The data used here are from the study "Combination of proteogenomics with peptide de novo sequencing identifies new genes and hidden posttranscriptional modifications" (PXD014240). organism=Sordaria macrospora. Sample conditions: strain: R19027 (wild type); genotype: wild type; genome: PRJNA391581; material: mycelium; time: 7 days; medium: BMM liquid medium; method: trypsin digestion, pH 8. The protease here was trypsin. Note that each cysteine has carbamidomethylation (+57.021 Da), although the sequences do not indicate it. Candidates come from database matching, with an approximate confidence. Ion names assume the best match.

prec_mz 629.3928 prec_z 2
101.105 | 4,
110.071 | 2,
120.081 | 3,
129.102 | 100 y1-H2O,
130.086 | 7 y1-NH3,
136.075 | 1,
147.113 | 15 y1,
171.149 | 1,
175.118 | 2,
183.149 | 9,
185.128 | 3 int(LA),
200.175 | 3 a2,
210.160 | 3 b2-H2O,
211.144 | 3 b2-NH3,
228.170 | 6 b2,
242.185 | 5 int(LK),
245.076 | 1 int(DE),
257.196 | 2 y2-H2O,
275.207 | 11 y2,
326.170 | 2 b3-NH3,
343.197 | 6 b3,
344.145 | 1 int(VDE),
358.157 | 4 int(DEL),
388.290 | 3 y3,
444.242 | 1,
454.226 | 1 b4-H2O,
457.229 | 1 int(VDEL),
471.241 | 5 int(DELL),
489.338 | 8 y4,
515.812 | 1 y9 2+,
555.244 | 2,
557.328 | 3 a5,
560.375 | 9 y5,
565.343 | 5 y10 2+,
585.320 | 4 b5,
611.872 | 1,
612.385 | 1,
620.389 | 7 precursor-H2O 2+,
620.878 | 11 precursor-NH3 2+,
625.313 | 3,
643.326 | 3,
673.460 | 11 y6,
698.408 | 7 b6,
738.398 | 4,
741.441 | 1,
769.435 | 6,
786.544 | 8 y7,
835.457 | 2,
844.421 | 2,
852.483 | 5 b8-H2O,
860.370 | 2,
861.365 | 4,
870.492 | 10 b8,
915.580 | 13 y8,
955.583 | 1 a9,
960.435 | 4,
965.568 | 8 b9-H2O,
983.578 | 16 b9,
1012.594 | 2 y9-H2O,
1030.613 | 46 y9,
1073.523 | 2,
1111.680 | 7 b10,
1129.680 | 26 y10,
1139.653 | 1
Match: KVDELLATLKK, 99%
Mods: none; Monoisotopic mass: 1256.7704 Da; Protein match: Proline--tRNA ligase (SMACR_01158, A0A8S8ZFQ8); Residues: 347-357; Measured neutral mass: 1256.771 Da